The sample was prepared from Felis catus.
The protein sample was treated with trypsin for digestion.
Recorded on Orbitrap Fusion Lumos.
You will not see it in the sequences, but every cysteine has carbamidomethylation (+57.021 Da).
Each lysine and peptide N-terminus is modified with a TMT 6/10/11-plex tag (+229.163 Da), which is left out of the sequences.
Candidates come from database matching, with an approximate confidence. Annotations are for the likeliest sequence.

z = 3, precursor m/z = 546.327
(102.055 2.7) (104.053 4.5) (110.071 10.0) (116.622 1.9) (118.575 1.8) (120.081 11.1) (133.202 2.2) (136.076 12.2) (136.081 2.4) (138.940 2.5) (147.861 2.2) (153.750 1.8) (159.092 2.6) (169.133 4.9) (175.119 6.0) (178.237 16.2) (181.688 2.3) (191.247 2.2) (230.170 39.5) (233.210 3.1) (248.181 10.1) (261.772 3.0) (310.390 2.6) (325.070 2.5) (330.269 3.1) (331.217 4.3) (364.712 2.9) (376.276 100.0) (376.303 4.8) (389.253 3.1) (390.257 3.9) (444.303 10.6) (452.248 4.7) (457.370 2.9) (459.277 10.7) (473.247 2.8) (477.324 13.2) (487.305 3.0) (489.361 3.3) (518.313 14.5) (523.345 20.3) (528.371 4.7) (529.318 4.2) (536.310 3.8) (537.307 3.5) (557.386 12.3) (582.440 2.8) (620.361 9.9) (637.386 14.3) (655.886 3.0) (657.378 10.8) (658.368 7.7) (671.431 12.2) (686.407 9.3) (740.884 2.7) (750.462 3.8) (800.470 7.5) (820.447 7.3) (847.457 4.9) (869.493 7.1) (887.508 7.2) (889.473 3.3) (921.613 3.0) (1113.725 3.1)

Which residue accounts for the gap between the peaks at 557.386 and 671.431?
The residue mass of asparagine (N) is 114.043, which matches the gap of 114.045.

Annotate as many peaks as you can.
102.055	immonium E
120.081	immonium F
230.170	tag ion
331.217	b_1
376.276	y_1
444.303	b_2
523.345	y_2
557.386	b_3
620.361	y_3-NH3
637.386	y_3
671.431	b_4
750.462	y_4
800.470	b_5
869.493	b_6-H2O
887.508	b_6

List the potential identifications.
TIINESLNFK
Certainty: 99%

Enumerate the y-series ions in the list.
y1, y2, y3 and y4.